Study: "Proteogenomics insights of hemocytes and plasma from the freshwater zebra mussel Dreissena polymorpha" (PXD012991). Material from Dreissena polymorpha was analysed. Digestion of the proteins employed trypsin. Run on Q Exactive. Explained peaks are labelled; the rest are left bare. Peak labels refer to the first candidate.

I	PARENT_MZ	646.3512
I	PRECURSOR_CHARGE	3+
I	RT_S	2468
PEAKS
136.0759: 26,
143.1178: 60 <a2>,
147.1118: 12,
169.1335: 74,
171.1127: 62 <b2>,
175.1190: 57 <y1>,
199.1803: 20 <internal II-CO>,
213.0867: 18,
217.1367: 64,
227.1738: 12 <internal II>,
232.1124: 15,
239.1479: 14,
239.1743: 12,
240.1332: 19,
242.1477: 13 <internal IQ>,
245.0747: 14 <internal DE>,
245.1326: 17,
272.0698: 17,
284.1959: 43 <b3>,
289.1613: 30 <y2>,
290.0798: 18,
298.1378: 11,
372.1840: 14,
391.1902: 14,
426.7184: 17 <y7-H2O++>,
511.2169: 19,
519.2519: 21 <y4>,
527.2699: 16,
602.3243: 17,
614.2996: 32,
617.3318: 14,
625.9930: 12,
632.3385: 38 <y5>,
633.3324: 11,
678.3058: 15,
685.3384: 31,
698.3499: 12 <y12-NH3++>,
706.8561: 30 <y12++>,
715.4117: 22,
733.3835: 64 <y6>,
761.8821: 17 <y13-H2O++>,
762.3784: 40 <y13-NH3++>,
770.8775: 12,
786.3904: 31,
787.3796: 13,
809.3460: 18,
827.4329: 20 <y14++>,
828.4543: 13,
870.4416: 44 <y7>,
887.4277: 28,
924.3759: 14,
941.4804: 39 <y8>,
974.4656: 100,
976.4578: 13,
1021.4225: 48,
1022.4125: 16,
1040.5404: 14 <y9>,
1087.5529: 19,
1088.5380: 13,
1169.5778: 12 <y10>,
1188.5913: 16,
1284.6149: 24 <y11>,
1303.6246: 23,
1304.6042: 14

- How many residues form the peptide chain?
  It has 17 residues.

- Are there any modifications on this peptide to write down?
  No, nothing to report.

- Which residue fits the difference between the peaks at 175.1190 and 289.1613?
  Between the peaks lies a gap of 114.0423, matching asparagine (N), for which the residue mass is 114.0429.

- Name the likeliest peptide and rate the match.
  AVIIQKDEVAHTLTENR
How sure: 0.99
Another precursor seems to contribute: IMEC(cam)VDTISTTASSHQR/3 at m/z 645.97, with 245.1326 (b2) | 527.2699 (y4) | 614.2996 (y5) | 685.3384 (y6) | 887.4277 (y8) | 974.4656 (y9) | 1087.5529 (y10) | 1188.5913 (y11) | 1303.6246 (y12)